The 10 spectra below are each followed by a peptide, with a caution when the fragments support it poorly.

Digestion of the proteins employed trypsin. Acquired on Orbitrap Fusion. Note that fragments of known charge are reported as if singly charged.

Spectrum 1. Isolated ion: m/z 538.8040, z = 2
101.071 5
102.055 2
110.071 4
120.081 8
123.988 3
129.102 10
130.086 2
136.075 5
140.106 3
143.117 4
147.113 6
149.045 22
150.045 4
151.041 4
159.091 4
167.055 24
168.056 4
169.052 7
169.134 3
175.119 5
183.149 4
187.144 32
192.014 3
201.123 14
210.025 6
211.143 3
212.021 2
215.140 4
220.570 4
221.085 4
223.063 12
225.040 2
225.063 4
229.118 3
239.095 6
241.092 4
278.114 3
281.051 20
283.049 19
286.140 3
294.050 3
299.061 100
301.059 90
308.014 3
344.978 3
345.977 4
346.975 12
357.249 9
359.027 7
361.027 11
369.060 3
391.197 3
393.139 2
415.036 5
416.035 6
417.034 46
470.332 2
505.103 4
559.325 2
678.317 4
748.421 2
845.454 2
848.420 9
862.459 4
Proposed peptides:
#1 TLNYDLPIK | 0.75
#2 something else | 0.25
Labelled peaks:
| m/z | ion |
|---|---|
| 129.102 | y1-H2O |
| 130.086 | y1-NH3 |
| 136.075 | Imm-Y |
| 147.113 | y1 |
| 187.144 | a2 |
| 215.140 | b2 |
| 357.249 | y3 |
| 470.332 | y4 |
| 748.421 | y6 |
| 862.459 | y7 |

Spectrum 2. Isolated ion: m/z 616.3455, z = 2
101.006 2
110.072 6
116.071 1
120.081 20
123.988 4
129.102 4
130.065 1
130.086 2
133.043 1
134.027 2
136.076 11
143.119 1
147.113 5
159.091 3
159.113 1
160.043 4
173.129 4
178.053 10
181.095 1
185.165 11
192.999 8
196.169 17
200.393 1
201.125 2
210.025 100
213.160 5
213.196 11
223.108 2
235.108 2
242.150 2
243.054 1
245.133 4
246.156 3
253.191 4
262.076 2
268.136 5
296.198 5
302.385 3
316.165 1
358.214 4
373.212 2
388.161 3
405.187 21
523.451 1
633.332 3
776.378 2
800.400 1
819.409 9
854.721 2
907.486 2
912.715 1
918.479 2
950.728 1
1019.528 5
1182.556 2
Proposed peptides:
#1 LVTVWGGWSVK | 0.90
Elemental formula: C60H90N14O14
Explained intensity: 16%
Labelled peaks:
| m/z | ion |
|---|---|
| 129.102 | y1-H2O |
| 130.086 | y1-NH3 |
| 147.113 | y1 |
| 159.091 | Imm-W |
| 185.165 | a2 |
| 213.160 | b2 |
| 296.198 | b3-H2O |
| 633.332 | y6 |
| 819.409 | y7 |
| 918.479 | y8 |
| 1019.528 | y9 |

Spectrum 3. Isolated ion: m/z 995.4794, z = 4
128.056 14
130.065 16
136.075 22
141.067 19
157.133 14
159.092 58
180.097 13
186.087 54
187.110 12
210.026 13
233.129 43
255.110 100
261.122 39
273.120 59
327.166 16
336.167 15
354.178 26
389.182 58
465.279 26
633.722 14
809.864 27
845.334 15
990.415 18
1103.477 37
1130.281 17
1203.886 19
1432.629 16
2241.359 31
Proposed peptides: no reliable match

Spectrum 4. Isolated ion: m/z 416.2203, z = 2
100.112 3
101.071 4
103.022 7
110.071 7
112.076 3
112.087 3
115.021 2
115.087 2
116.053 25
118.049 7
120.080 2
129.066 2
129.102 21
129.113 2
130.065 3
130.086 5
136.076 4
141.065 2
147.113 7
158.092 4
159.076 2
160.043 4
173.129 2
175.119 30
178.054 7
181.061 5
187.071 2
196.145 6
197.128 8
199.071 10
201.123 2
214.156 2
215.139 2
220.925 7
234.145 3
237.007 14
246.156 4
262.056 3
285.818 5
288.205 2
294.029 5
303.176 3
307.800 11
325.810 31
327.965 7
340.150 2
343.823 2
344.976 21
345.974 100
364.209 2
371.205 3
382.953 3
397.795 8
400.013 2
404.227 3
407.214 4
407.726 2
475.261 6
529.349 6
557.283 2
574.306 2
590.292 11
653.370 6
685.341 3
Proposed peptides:
#1 QLDATQR | 0.90
Elemental formula: C33H58N12O13
Explained intensity: 15%
Labelled peaks:
| m/z | ion |
|---|---|
| 101.071 | a1 |
| 112.087 | Imm-R-NH3 |
| 129.113 | Imm-R |
| 158.092 | y1-NH3 |
| 175.119 | y1 |
| 214.156 | a2 |
| 303.176 | y2 |
| 340.150 | b3-NH3 |
| 404.227 | y3 |
| 407.214 | precursor-H2O^2 |
| 475.261 | y4 |
| 590.292 | y5 |

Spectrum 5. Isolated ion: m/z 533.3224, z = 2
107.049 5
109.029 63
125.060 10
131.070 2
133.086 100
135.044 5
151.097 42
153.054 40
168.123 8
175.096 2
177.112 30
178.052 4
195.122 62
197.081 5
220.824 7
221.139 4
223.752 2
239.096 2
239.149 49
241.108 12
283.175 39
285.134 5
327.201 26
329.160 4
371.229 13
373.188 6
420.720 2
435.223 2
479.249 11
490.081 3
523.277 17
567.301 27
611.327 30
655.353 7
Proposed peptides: unidentified

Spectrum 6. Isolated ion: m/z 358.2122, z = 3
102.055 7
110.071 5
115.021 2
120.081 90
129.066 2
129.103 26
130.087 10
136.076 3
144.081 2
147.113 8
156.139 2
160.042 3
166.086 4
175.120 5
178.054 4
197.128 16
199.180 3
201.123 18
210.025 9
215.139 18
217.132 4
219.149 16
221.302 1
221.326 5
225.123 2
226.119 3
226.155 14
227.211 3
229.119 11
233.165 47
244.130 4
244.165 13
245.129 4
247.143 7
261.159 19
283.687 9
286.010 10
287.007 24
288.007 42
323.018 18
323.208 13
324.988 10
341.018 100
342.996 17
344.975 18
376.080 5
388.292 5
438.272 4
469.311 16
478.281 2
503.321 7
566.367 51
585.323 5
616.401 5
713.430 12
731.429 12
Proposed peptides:
#1 VEIDLDKLK | 0.90
Elemental formula: C48H85N11O16
Explained intensity: 14%
Labelled peaks:
| m/z | ion |
|---|---|
| 102.055 | Imm-E |
| 129.103 | y1-H2O |
| 130.087 | y1-NH3 |
| 147.113 | y1 |
| 201.123 | a2 |
| 229.119 | b2 |
| 388.292 | y3 |
| 478.281 | y8-H2O^2 |
| 503.321 | y4 |
| 616.401 | y5 |
| 731.429 | y6 |

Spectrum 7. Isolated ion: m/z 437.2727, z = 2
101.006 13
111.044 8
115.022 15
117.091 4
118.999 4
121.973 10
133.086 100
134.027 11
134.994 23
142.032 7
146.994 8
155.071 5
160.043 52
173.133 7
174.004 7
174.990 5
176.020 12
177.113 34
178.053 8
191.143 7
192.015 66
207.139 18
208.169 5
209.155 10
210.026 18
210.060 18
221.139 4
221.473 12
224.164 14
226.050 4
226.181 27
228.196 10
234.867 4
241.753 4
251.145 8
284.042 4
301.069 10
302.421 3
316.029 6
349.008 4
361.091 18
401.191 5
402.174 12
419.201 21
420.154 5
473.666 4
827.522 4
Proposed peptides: no confident match

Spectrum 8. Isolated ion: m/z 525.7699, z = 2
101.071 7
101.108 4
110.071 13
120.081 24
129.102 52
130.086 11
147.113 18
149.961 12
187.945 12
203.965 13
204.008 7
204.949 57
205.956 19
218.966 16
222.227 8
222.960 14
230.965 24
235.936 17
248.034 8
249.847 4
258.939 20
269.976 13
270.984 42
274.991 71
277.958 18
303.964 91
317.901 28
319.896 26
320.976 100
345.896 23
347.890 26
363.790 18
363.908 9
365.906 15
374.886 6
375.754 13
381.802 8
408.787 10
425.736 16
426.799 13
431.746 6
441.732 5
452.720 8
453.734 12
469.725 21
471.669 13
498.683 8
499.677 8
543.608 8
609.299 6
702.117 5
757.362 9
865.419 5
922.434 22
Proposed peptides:
#1 KGGQASGGNFK | 0.90
Elemental formula: C44H71N15O15
Explained intensity: 16%
Labelled peaks:
| m/z | ion |
|---|---|
| 101.071 | Imm-Q |
| 101.108 | a1 |
| 120.081 | Imm-F |
| 129.102 | y1-H2O |
| 130.086 | y1-NH3 |
| 147.113 | y1 |
| 452.720 | b10^2 |
| 609.299 | y6 |
| 757.362 | b9 |
| 865.419 | y9 |
| 922.434 | y10 |

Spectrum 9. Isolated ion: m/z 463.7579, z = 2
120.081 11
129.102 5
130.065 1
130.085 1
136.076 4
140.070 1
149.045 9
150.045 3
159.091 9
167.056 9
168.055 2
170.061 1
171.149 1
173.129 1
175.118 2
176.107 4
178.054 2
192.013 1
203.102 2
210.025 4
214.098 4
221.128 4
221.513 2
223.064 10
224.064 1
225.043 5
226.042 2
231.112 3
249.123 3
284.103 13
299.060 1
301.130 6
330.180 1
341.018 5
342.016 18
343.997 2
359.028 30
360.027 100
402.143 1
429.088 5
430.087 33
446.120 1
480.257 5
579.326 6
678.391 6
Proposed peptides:
#1 FTVVGTFR | 0.85
#2 something else | 0.15
Elemental formula: C44H67N11O11
Explained intensity: 12%
Labelled peaks:
| m/z | ion |
|---|---|
| 120.081 | Imm-F |
| 175.118 | y1 |
| 221.128 | a2 |
| 231.112 | b2-H2O |
| 249.123 | b2 |
| 330.180 | b3-H2O |
| 480.257 | y4 |
| 579.326 | y5 |
| 678.391 | y6 |

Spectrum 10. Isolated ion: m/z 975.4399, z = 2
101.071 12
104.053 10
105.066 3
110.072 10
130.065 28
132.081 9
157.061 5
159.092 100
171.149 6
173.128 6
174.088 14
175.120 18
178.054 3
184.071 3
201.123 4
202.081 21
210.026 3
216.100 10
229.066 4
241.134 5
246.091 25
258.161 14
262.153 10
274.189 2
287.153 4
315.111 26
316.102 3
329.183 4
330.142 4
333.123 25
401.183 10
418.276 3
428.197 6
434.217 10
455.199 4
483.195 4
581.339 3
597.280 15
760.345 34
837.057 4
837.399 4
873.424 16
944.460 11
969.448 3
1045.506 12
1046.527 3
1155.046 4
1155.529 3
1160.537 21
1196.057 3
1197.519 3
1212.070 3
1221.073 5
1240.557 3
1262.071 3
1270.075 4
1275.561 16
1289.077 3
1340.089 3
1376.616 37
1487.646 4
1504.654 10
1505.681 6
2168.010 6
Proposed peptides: unassigned